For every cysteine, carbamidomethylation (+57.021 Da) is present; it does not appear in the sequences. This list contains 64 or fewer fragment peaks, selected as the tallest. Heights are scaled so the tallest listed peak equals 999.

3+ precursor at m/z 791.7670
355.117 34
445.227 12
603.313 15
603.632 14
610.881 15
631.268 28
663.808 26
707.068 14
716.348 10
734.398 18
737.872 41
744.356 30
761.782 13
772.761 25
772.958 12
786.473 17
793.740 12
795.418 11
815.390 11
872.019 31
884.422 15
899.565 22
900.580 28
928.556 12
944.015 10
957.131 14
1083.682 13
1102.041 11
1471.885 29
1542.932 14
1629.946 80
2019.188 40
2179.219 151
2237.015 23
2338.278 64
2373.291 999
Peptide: GHCYLLSAPGPHALLLVTQLGR
Confidence: 0.99
Mods: only the fixed ones
Molecular formula: C107H173N31O28S
Intensity explained: 83%
Bonds covered: 12 of 21
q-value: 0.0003
Protein: GTPase IMAP family member 1 (GIMAP1, Q8WWP7)
Location: 102-123
Neutral mass: 2372.279 Da
Labelled peaks: 355.117 b(3), 610.881 y(11)++, 631.268 b(5), 737.872 b(14)++, 744.356 b(6), 772.761 y(21)+++, 786.473 y(7), 872.019 y(17)++, 884.422 b(8)-H2O, 899.565 y(8), 928.556 y(18)++, 1083.682 y(10), 1471.885 y(14), 1542.932 y(15), 1629.946 y(16), 2019.188 y(19), 2179.219 y(20), 2373.291 precursor

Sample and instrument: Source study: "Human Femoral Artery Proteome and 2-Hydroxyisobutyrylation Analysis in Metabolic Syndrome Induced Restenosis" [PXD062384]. Species: Homo sapiens. The proteins had been digested by trypsin. Measurements were performed with timsTOF Pro as the instrument. Fragment peaks have been charge-reduced to 1+ wherever their charge could be determined.